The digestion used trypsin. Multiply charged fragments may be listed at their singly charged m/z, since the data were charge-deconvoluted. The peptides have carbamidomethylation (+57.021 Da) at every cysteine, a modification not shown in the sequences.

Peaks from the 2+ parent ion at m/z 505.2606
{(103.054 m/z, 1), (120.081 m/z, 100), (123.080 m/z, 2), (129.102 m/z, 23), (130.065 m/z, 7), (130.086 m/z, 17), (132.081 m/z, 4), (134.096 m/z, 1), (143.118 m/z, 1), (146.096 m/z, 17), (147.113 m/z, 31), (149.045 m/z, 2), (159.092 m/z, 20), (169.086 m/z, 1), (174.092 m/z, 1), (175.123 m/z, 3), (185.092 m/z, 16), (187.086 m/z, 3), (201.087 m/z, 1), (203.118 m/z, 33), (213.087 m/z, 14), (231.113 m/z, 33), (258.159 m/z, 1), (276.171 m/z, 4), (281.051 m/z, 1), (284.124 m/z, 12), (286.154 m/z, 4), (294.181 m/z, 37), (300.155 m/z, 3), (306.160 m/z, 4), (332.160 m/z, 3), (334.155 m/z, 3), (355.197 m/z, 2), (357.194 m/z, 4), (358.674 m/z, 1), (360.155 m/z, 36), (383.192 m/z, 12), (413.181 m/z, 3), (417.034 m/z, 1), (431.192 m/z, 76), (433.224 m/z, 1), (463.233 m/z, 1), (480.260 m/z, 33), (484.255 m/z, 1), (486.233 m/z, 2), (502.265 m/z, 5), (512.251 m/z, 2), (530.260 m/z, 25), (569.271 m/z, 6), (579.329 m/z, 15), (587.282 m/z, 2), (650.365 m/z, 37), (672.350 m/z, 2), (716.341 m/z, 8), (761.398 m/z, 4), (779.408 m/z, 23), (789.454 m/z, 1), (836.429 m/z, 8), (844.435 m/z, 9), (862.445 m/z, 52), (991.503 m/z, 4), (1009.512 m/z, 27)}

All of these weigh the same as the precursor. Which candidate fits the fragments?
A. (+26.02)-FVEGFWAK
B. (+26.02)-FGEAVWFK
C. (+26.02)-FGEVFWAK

Answer: B
b and y ions matched: 3 for A, 13 for B and 7 for C.

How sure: high
What each peak is: y1 = 147.113; y2 = 294.181; y3 = 480.260; y4 = 579.329; y5 = 650.365; y6 = 779.408; y7 = 836.429; b1 = 174.092; b2 = 231.113; b3 = 360.155; b4 = 431.192; b5 = 530.260; b6 = 716.341; y1-H2O = 129.102; y1-NH3 = 130.086; y2-H2O = 276.171; y3-NH3 = 463.233; y6-H2O = 761.398; b4-H2O = 413.181; b5-H2O = 512.251; a1 = 146.096; a2 = 203.118; a3 = 332.160; a5 = 502.265; precursor = 1009.512; internal-EA = 201.087; internal-VW-CO = 258.159; internal-VW = 286.154; internal-EAV = 300.155; internal-WF-CO = 306.160; internal-WF = 334.155; internal-AVW = 357.194; internal-VWF = 433.224; internal-EAVW = 486.233; imm F = 120.081; imm W = 159.092